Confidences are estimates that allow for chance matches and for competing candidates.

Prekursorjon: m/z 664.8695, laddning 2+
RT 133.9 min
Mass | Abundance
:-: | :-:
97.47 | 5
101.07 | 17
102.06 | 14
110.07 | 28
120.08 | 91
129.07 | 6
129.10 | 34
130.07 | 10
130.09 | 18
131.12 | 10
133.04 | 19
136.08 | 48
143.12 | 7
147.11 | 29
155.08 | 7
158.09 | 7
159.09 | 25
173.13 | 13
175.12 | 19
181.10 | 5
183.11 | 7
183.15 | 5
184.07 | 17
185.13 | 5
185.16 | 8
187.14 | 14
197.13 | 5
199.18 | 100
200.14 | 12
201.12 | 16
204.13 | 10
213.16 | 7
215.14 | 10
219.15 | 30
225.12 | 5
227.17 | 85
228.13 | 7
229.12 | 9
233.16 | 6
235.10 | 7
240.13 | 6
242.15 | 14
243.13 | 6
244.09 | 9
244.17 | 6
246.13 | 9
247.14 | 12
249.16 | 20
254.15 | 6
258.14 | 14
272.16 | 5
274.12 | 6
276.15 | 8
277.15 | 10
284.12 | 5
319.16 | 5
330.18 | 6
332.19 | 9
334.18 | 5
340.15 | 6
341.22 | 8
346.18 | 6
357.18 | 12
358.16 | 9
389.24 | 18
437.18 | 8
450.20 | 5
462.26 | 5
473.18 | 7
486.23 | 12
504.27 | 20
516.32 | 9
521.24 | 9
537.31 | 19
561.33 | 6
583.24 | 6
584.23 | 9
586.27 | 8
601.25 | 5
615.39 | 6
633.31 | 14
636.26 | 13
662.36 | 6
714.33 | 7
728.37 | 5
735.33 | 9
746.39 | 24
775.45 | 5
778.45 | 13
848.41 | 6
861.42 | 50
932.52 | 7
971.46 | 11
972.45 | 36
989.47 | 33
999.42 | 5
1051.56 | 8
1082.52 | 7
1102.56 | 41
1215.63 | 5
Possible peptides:
#1 LLIQDLEDLEK, 0.99
Mods: none | Formula: C59H101N13O21 | Mass error: +0.7 ppm | Intensity explained: 42% | Bond coverage: 9 of 10 | Source protein: Nesprin-1 (Syne1, Q6ZWR6) | Position in protein: 744-754 | Measured neutral mass: 1327.724 Da | Stretches of unproven order: none
Explained peaks:
y(1) +K 147.11
y(2) +E 276.15
y(3) +L 389.24
y(4) +D 504.27
y(5) +E 633.31
y(6) +L 746.39
y(7) +D 861.42
y(8) +Q 989.47
y(9) +I 1102.56
b(2) +LL 227.17
y(1)-H2O 129.10
y(1)-NH3 130.09
y(2)-H2O 258.14
y(8)-H2O 971.46
y(8)-NH3 972.45
y(8)-H2O^2+ 486.23
a(2) 199.18
internal-DLE-H2O 340.15
internal-IQD 357.18
internal-DLE 358.16
imm. Q 101.07
imm. E 102.06

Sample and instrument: The sample was obtained from Mus musculus. Experimental condition: genotype: wild type. Protease: trypsin. Acquisition: HCD on Q Exactive Plus.